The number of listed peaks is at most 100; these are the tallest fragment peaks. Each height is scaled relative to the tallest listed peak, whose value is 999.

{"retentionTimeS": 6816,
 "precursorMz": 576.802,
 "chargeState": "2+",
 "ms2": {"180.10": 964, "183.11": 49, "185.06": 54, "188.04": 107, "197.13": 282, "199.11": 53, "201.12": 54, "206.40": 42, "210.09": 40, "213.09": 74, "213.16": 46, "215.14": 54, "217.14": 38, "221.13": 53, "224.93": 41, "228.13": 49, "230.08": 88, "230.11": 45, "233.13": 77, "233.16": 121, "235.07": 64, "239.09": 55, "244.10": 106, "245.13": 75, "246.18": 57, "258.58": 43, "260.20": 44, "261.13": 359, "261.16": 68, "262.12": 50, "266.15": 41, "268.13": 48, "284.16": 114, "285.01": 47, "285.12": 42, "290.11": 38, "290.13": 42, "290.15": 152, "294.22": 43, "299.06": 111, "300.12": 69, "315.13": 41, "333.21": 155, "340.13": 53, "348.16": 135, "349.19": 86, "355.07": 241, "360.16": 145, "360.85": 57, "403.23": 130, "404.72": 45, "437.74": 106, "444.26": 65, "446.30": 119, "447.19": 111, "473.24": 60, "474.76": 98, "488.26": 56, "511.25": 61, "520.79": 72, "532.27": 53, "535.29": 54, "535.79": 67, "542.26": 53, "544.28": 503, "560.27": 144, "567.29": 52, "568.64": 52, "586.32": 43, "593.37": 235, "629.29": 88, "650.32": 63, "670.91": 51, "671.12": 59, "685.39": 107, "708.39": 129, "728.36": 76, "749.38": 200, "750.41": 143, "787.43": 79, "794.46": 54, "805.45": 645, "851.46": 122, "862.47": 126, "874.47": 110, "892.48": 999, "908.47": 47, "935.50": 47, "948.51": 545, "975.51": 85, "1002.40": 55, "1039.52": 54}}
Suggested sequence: LM[Oxidation]SPDFLSVK (99%)
Modifications: oxidation on M2
Chemical formula: C52H85N11O16S
Theoretical neutral mass: 1151.5896 Da
Bonds covered: 8 of 9
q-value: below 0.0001
Source protein: Magnesium transporter MgtE (mgtE, Q8KBD4)
Organism: Chlorobaculum tepidum
Observed mass: 1151.589 Da
Fragment annotation:
* 246.18 = y(2)
* 333.21 = y(3)
* 446.30 = y(4)
* 593.37 = y(5)
* 708.39 = y(6)
* 805.45 = y(7)
* 403.23 = y(7)^2+
* 892.48 = y(8)
* 1039.52 = y(9)
* 261.13 = b(2)
* 348.16 = b(3)
* 787.43 = y(7)-H2O
* 874.47 = y(8)-H2O
* 437.74 = y(8)-H2O^2+
* 975.51 = y(9)-CH4SO
* 511.25 = y(9)-H2O^2+
* 197.13 = b(2)-CH4SO
* 284.16 = b(3)-CH4SO
* 233.13 = a(2)
* 300.12 = int(SPD)
* 360.16 = int(PDF)
* 447.19 = int(SPDF)
* 473.24 = int(PDFL)
* 560.27 = int(PDFLS)

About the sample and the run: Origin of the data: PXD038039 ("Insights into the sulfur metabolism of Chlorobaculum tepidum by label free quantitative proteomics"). The sample analysed here came from Chlorobaculum tepidum TLS. Sample details: material: whole cell lysate; time: 40 hours post incubation. Protease: trypsin. Fragmentation was done with HCD.